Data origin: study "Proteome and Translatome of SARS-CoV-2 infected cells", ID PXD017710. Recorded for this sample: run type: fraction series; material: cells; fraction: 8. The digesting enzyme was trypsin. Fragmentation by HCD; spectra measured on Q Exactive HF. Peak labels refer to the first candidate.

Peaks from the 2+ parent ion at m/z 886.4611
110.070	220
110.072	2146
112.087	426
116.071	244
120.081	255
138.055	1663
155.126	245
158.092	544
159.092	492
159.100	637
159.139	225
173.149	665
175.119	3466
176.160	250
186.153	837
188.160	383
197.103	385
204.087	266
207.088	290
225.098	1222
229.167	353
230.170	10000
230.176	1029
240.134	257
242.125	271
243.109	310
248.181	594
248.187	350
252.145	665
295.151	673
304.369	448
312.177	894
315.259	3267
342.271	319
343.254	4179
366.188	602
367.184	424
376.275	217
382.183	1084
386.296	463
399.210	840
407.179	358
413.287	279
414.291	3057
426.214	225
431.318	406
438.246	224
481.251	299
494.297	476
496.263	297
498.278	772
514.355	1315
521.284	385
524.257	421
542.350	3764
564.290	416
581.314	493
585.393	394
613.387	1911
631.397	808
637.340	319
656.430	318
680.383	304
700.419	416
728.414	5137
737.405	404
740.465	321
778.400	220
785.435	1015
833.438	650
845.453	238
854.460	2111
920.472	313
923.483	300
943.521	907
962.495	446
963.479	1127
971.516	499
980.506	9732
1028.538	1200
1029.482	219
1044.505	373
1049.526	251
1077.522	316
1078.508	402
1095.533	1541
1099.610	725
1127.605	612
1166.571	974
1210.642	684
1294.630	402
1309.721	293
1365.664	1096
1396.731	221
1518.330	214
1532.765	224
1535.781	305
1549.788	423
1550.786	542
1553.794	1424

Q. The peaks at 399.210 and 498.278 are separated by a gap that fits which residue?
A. The match is valine (V): gap 99.068, residue mass 99.068.

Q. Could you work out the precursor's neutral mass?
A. Applying (m/z − 1.00728) × 2 yields 1770.908 Da.

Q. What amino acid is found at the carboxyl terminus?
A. R, that is, arginine.

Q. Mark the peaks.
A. y1 +R (175.119), y2 +H (312.177), y3 +S (399.210), y4 +V (498.278), y9 (1044.505), b1 +[+229.1629]-L (343.254), b2 +A (414.291), b3 +Q (542.350), b4 +A (613.387), b5 +N[+0.9840] (728.414), b6 +G (785.435), b7 +W (971.516), b8 +G (1028.538), b9 +V (1127.605), y1-NH3 (158.092), y2-NH3 (295.151), y3-NH3 (382.183), y4-NH3 (481.251), y5-CH4SO (581.314), y6-CH4SO (680.383), y7-CH4SO (737.405), y8-CH4SO (923.483), y9-CH4SO (980.506), y10-CH4SO (1095.533), y11-CH4SO (1166.571), y12-CH4SO (1294.630), y13-CH4SO (1365.664), b10-CH4SO (1210.642), a1 (315.259), a2 (386.296), a3 (514.355), a4 (585.393), a5 (700.419), a7 (943.521), a9 (1099.610), precursor-CH4SO^2 (854.460), Imm-H (110.072), Imm-R-NH3 (112.087), Imm-W (159.092), tag ion (230.170)

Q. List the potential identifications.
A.
#1 [+229.1629]-LAQAN[+0.9840]GWGVM[+15.9949]VSHR (prob. 0.99)

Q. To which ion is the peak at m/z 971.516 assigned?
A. What appears at m/z 971.516 is b7, namely the first 7 residues (LAQANGW), charge 1+.